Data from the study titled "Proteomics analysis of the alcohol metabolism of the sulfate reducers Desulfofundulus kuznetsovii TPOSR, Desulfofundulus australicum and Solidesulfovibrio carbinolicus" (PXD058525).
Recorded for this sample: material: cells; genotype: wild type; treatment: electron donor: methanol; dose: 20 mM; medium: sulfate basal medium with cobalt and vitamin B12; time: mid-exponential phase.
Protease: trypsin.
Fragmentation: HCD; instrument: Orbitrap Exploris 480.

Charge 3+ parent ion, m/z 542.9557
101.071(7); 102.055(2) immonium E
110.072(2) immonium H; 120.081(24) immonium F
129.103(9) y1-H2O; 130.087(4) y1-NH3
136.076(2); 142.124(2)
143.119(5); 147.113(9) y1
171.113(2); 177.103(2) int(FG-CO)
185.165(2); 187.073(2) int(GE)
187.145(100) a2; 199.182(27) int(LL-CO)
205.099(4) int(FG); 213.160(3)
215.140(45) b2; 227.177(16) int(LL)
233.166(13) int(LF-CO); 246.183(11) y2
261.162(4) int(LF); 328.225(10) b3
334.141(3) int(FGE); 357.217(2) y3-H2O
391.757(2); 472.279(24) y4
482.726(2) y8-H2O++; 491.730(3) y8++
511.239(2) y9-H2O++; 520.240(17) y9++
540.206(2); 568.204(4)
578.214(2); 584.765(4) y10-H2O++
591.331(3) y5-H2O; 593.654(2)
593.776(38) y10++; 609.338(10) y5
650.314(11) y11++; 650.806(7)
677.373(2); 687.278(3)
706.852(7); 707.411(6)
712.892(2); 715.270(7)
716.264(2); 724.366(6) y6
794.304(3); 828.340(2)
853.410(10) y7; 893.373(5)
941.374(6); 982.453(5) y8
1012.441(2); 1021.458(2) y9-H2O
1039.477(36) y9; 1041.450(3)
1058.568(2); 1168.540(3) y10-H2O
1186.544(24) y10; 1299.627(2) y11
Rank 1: TLLLFGEEDHPEVK
Assignment confidence: 0.99
PTMs: none
Molecular formula: C74H115N17O24
Calculated monoisotopic mass: 1625.8301 Da
Precursor mass error: +9.3 ppm
Intensity explained: 84%
Cleavages seen: 11 of 13
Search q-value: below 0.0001
Residues the ladder does not order: T1-L2, P11-E12